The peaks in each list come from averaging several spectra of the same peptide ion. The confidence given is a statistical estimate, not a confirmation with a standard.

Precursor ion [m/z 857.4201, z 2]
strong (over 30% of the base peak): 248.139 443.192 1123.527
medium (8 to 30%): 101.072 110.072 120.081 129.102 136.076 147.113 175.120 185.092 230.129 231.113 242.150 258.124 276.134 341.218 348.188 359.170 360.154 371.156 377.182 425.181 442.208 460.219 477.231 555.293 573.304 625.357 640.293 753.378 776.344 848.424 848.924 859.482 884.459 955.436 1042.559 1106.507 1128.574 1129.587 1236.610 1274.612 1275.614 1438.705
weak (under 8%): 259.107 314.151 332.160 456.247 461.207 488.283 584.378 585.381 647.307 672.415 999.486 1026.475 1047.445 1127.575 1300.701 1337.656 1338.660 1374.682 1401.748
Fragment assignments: {"101.072": "a1", "120.081": "imm(F)", "129.102": "y1-H2O", "136.076": "imm(Y)", "147.113": "y1", "248.139": "a2", "258.124": "b2-H2O", "259.107": "b2-NH3", "276.134": "b2", "348.188": "y3", "359.170": "b3-H2O", "360.154": "b3-NH3", "371.156": "internal PASD", "377.182": "b3", "460.219": "b4-H2O", "461.207": "b4-NH3", "477.231": "y4", "573.304": "b5-H2O", "640.293": "y5", "647.307": "internal PASDLY", "753.378": "y6", "955.436": "y8", "1026.475": "y9", "1106.507": "y10-NH3", "1123.527": "y10", "1236.610": "y11", "1337.656": "y12", "1338.660": "y12 isotope", "1438.705": "y13"}
Peptide matches:
1. QFTTLPASDLYESNK [99%]
Modifications: none | Share of listed intensity explained: 52% | Cleavages seen: 11 of 14 | Order not shown by the fragments: Q1-F2, S8-D9, S13-N14

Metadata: The sample was obtained from Escherichia coli. MS/MS fragmentation: HCD.